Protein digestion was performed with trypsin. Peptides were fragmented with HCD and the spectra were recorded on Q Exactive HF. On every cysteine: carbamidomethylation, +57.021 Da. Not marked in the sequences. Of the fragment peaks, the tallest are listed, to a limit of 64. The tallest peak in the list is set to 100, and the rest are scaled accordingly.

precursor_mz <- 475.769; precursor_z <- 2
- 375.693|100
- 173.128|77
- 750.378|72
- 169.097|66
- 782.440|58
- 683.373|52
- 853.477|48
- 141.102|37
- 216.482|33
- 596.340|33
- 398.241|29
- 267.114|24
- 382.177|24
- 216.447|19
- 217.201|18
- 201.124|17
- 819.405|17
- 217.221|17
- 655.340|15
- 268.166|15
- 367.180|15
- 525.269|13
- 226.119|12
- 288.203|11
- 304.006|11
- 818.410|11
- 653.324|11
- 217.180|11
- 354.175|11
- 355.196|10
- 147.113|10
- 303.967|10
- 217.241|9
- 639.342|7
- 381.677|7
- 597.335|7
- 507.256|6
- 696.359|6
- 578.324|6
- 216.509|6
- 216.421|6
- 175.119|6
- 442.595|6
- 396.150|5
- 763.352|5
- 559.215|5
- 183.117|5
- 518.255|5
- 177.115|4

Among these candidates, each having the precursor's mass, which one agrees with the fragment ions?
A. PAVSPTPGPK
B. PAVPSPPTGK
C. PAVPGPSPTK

A, i.e. PAVSPTPGPK. Count the b and y ions that match: 9 for A, 6 for B and 6 for C.

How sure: confident, 99%
Annotated peaks: 141.102 a2; 147.113 y1; 169.097 b2; 268.166 b3; 355.196 b4; 398.241 y4; 578.324 y6-H2O; 596.340 y6; 683.373 y7; 782.440 y8; 853.477 y9